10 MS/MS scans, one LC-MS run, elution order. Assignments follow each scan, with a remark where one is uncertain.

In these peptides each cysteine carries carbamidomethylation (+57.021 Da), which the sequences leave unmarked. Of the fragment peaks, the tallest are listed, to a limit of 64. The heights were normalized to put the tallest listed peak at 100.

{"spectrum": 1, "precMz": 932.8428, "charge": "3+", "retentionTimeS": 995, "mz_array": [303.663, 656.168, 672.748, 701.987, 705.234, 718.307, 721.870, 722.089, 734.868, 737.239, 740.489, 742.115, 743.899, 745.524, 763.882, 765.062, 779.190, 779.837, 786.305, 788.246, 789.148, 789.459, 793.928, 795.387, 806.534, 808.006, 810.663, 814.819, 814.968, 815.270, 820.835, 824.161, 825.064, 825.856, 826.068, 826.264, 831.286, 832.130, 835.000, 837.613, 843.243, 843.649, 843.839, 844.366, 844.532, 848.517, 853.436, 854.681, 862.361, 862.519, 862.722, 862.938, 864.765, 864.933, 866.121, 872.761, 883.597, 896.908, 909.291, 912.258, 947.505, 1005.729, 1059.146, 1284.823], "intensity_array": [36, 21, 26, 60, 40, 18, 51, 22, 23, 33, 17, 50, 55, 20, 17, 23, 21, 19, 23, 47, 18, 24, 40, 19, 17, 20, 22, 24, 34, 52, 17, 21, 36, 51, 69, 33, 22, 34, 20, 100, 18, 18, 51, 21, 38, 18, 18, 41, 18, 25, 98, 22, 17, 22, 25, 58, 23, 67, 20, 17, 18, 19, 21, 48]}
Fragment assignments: no assignments
Putative peptide: no reliable match

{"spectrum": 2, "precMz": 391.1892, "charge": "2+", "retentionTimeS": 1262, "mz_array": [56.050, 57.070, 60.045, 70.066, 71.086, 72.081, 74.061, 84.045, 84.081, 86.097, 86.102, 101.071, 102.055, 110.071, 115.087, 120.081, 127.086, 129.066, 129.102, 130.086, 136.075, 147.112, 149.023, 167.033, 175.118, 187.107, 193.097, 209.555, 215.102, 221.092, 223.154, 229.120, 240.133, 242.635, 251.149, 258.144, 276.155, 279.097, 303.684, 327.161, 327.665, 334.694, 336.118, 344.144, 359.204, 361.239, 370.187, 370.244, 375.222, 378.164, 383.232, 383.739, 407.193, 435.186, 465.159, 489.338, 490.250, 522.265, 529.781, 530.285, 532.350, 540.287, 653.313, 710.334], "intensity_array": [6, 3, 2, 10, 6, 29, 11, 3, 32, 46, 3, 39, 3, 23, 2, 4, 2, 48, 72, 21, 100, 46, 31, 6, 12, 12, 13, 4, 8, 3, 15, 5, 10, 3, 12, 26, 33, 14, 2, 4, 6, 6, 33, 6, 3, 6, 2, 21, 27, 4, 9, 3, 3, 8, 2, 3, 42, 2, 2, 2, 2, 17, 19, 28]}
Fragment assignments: y1 +K 147.112; y2 +E 276.155; y3 +V 375.222; y4 +D 490.250; y5 +Y 653.313; y5²⁺ 327.161; y6 +G 710.334; b2 +AG 129.066; y1-H2O 129.102; y1-NH3 130.086; y2-H2O 258.144; a2 101.071; int(DV-CO) 187.107; int(GY-CO) 193.097; int(DV) 215.102; int(GY) 221.092; int(VE) 229.120; int(YD) 279.097; int(GYD) 336.118; int(DVE) 344.144; int(YDV) 378.164; int(GYDV) 435.186; imm(V) 72.081; imm(E-H2O) 84.045; imm(K-NH3) 84.081; imm(E) 102.055; imm(Y) 136.075
Putative peptide: AGYDVEK (very high, 98%)
Modified residues: none; Mass error: -2.0 ppm; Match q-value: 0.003

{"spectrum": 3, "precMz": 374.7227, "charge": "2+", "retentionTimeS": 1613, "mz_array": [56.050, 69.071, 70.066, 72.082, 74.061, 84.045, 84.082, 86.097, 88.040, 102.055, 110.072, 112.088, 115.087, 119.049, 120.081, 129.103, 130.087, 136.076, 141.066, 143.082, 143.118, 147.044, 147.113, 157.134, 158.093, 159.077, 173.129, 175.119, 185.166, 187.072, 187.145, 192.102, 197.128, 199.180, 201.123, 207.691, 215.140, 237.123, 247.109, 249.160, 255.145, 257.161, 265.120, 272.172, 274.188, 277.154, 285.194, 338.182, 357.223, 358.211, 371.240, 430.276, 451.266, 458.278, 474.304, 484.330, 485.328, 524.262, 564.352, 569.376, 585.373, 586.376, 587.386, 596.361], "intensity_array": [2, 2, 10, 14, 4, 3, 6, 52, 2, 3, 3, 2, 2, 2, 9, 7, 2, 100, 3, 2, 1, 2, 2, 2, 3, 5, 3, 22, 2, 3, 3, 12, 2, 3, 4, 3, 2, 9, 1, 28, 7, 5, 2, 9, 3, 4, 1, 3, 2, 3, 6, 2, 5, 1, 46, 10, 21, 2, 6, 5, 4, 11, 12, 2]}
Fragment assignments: no assignments
Putative peptide: none found

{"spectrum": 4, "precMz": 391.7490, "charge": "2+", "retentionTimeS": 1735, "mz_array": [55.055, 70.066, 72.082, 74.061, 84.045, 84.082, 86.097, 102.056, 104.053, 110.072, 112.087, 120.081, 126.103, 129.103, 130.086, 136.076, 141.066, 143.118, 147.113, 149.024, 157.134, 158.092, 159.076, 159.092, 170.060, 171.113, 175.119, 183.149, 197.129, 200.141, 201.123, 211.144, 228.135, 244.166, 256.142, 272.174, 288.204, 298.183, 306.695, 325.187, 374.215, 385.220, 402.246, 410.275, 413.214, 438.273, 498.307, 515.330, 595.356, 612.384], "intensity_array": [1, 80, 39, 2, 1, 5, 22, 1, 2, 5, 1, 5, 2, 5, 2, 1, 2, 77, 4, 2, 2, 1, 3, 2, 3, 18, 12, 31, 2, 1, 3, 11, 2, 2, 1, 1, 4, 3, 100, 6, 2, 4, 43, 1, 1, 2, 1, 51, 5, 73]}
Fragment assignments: y1 +R 175.119; y2 +L 288.204; y3 +N 402.246; y4 +L 515.330; y5 +P 612.384; y5²⁺ 306.695; b2 +AV 171.113; y1-NH3 158.092; y3-NH3 385.220; y4-NH3 498.307; y5-NH3 595.356; y5-NH3²⁺ 298.183; a2 143.118; int(PL-CO) 183.149; int(VP) 197.129; int(LN-CO) 200.141; int(PL) 211.144; int(LN) 228.135; int(PLN) 325.187; int(PLNL) 438.273; imm(P) 70.066; imm(V) 72.082; imm(L/I) 86.097; imm(R-NH3) 112.087
Putative peptide: AVPLNLR (moderate, 80%)

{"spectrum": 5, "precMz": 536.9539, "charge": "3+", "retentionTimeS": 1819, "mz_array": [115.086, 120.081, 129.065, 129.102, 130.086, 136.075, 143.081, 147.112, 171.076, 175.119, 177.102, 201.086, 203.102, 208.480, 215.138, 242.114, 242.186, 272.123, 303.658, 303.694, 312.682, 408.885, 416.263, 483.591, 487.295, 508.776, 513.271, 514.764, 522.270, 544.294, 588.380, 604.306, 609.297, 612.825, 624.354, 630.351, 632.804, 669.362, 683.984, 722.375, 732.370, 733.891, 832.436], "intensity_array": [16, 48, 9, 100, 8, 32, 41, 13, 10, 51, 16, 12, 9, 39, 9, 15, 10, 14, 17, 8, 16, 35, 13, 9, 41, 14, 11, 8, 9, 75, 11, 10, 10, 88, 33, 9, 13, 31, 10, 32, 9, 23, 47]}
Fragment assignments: no assignments
Putative peptide: none found

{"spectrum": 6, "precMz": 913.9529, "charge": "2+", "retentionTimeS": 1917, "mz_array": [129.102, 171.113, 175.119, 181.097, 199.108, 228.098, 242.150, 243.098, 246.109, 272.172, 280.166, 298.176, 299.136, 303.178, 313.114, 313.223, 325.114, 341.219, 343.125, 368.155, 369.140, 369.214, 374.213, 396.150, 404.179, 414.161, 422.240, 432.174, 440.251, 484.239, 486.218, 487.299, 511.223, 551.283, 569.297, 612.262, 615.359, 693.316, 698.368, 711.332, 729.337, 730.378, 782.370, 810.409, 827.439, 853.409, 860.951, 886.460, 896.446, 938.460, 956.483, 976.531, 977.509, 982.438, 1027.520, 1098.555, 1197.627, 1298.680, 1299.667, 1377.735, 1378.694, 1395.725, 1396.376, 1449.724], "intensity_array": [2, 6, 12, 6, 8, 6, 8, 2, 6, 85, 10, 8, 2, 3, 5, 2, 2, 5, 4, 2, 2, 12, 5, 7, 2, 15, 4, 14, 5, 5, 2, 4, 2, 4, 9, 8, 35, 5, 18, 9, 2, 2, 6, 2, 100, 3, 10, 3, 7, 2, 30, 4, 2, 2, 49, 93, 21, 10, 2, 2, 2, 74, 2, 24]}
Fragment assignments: no assignments
Putative peptide: unassigned

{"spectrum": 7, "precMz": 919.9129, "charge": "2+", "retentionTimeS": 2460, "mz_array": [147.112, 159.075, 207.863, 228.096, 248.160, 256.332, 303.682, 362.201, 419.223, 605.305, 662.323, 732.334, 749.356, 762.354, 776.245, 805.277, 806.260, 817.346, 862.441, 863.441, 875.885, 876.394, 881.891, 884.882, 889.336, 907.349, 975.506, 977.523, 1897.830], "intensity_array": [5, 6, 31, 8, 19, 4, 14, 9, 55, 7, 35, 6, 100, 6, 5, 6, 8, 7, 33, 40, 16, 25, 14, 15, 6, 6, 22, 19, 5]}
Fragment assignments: no assignments
Putative peptide: unidentified

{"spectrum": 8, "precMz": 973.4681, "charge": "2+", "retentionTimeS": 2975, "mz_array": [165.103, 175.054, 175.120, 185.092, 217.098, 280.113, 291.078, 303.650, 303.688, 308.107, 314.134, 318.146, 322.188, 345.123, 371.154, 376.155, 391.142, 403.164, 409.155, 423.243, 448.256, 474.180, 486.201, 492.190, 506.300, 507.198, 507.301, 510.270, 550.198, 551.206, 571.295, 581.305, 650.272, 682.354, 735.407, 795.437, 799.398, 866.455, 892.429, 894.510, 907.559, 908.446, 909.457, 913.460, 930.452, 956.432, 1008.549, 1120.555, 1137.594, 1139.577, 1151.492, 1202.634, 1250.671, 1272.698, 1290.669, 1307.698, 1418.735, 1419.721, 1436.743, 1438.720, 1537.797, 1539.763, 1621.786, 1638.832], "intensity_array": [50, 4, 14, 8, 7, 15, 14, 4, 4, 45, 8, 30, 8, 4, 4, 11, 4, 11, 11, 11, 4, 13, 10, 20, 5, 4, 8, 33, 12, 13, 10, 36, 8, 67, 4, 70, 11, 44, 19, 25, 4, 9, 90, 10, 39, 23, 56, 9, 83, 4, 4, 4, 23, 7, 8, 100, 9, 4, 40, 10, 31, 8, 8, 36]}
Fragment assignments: y1 +R 175.120; y2 +F 322.188; y5 +GTT 581.305; y6 +T 682.354; y7 +L 795.437; a3 371.154
Putative peptide: TCHTQISHWLTGTTFR (low, 50%)

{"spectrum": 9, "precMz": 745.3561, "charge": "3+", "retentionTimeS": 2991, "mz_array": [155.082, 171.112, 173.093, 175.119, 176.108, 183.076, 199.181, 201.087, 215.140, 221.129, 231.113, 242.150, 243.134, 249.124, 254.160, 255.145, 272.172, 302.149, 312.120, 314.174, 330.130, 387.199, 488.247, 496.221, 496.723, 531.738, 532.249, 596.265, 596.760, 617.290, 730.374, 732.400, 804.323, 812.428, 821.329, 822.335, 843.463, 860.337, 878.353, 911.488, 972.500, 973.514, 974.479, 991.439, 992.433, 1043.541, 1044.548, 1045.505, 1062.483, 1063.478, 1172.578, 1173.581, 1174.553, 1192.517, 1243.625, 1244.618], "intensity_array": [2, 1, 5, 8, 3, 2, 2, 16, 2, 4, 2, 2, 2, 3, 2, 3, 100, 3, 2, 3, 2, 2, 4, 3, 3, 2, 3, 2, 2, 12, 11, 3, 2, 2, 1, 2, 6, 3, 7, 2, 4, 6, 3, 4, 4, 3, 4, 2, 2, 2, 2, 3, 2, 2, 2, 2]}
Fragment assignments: no assignments
Putative peptide: no confident match

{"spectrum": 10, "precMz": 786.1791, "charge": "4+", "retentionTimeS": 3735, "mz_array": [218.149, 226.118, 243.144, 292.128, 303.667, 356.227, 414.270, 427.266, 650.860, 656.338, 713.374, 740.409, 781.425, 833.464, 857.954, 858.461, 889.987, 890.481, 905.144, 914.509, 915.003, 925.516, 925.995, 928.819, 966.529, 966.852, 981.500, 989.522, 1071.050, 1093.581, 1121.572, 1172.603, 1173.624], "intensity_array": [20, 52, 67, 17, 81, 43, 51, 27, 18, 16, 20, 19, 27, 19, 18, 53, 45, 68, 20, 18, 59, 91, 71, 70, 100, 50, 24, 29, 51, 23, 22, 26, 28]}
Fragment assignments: no assignments
Putative peptide: no reliable match

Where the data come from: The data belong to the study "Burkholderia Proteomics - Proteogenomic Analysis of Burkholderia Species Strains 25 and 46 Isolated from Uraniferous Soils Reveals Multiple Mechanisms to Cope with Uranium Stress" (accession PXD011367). Source organism: Burkholderia sp. H5.7(2011). The sample: strain: SRS-46; genome: SAMN08567954; material: cells; treatment: untreated (no uranium); dose: 0 µM uranium; time: 1 day; medium: 4 M medium with 0.04% yeast extract. The protease here was trypsin. Instrument: Q Exactive.